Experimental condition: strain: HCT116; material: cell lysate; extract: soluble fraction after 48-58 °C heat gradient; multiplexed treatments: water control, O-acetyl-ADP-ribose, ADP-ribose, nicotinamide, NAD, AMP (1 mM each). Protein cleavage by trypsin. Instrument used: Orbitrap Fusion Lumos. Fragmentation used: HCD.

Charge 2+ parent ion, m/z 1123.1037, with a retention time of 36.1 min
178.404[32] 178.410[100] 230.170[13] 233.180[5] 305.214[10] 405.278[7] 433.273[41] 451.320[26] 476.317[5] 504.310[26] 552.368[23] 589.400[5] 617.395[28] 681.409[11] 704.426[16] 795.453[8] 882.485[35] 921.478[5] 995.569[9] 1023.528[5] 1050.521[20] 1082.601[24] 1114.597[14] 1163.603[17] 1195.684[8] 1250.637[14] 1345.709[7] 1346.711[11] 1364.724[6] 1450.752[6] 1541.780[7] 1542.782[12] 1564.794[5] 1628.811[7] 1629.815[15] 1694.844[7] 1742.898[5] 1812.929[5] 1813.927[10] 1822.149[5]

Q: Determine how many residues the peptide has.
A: The peptide has 15 residues.

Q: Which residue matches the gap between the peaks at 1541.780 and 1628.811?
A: The distance between the peaks is 87.031, which fits the residue mass of serine (S), 87.032.

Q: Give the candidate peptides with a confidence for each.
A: (+304.21)-QALSGC(+57.02)EISISNETK(+304.21) (0.99)

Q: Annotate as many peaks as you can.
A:
- y1, 451.320
- y2, 552.368
- y3, 681.409
- y4, 795.453
- y5, 882.485
- y6, 995.569
- y7, 1082.601
- y8, 1195.684
- y11, 1541.780
- y12, 1628.811
- y14, 1812.929
- b1, 433.273
- b2, 504.310
- b3, 617.395
- b4, 704.426
- b6, 921.478
- b7, 1050.521
- b8, 1163.603
- b9, 1250.637
- b11, 1450.752
- b12, 1564.794
- b10-H2O, 1345.709
- a1, 405.278
- a2, 476.317
- a3, 589.400
- precursor-NH3²⁺, 1114.597
- intact tag, 305.214
- b10-H2O+i, 1346.711
- y11+i, 1542.782
- y14+i, 1813.927

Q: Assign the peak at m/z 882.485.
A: For m/z 882.485, the assignment is y5: the last 5 residues (SNETK), charge 1+.